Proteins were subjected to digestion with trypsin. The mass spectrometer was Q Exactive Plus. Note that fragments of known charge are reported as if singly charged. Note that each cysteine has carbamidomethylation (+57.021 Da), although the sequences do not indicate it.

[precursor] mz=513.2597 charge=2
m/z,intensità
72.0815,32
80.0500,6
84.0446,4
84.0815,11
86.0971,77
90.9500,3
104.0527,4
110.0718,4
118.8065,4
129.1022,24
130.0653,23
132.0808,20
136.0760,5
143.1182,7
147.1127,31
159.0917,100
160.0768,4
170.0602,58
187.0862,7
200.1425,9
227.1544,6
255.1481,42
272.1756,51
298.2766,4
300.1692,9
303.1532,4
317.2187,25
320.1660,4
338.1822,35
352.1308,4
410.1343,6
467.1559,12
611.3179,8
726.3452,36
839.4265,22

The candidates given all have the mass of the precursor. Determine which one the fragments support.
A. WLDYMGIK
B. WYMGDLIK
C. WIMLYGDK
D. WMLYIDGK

WLDYMGIK, option A. Matched b and y ions: 6 for A, 2 for B, 4 for C and 2 for D.

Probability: 99%
Fragment assignments: {"84.0815": "imm(K-NH3)", "86.0971": "imm(L/I)", "104.0527": "imm(M)", "129.1022": "y1-H2O", "136.0760": "imm(Y)", "147.1127": "y1", "159.0917": "imm(W)", "272.1756": "a2", "300.1692": "b2", "317.2187": "y3", "352.1308": "int(YMG)", "410.1343": "int(DYM)", "467.1559": "int(DYMG)", "611.3179": "y5", "726.3452": "y6", "839.4265": "y7"}